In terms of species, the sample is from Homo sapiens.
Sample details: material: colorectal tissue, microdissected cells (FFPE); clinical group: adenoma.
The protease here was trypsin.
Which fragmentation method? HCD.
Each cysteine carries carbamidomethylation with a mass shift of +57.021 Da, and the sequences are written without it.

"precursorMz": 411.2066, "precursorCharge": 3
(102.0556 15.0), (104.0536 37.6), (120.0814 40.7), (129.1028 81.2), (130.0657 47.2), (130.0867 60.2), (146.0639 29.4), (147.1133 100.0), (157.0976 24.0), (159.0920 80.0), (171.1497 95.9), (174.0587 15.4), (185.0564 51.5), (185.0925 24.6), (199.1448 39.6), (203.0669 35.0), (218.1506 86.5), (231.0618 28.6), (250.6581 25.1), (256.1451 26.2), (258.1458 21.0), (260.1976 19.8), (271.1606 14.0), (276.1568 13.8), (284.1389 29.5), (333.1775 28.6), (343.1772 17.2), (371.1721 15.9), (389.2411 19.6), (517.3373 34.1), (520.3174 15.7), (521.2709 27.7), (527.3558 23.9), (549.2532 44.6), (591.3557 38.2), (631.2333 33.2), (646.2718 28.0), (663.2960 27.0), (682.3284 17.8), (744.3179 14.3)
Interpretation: VVSPWNSEDAK, high, 99%
Molecular formula: C54H82N14O19; Calculated mass: 1230.5881 Da; Mass error: +8.0 ppm; Intensity explained: 57%; Bond coverage: 6 of 10; Protein's organism: Homo sapiens; Measured neutral mass: 1230.598 Da
Fragment annotation: y1 (147.1133), a2 (171.1497), y2 (218.1506), y1-H2O (129.1028), immonium W (159.0920), y1-NH3 (130.0867), y5 (549.2532), b2 (199.1448), internal-PW (284.1389), y3 (333.1775), y6-NH3 (646.2718), y6 (663.2960), internal-PW-CO (256.1451), internal-SP (185.0925), internal-SP-CO (157.0976), internal-SPW (371.1721), immonium E (102.0556)